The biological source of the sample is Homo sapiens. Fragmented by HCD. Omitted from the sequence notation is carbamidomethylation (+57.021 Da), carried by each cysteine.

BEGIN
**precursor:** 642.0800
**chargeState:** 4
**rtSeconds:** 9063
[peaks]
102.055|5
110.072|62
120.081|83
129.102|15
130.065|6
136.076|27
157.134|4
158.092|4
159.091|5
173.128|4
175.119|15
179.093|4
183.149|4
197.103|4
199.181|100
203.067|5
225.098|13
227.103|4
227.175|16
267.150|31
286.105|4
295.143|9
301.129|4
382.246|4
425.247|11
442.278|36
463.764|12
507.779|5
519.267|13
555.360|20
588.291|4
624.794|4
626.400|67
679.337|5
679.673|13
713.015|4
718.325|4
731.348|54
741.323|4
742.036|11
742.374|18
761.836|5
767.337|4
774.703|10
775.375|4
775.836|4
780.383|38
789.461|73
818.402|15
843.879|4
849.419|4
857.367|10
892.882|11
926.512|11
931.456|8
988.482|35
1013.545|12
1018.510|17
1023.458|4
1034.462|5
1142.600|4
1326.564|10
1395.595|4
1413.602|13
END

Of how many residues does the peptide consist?
21 residues long.

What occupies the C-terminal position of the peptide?
R (arginine).

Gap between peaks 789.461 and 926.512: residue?
Gap 137.051: histidine (H), residue mass 137.059.

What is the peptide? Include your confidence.
LIDSTPYRQWYESHYALPLGR
ID confidence: 99%

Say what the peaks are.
{"175.119": "y1", "442.278": "y4", "555.360": "y5", "626.400": "y6", "789.461": "y7", "926.512": "y8", "463.764": "y8^2", "1013.545": "y9", "1142.600": "y10", "1018.510": "y16^2", "679.337": "y16^3", "713.015": "y17^3", "742.036": "y18^3", "780.383": "y19^3", "227.175": "b2", "158.092": "y1-17", "425.247": "y4-17", "199.181": "a2", "197.103": "internal SH-28", "203.067": "internal DS", "225.098": "internal SH", "301.129": "internal HY", "102.055": "E immonium", "110.072": "H immonium", "136.076": "Y immonium", "159.091": "W immonium", "742.374": "y18^3 M+1"}

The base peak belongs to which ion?
That's a2 at m/z 199.181, in other words the first 2 residues (LI), charge 1+, minus CO.

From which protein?
Small ribosomal subunit protein eS8 (RPS8, P62241), residues 103 to 123.

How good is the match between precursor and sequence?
+3.8 ppm, based on a calculated m/z of 642.0776.

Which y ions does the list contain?
y1, y4, y5, y6, y7, y8, y9, y10, y16, y17, y18 and y19.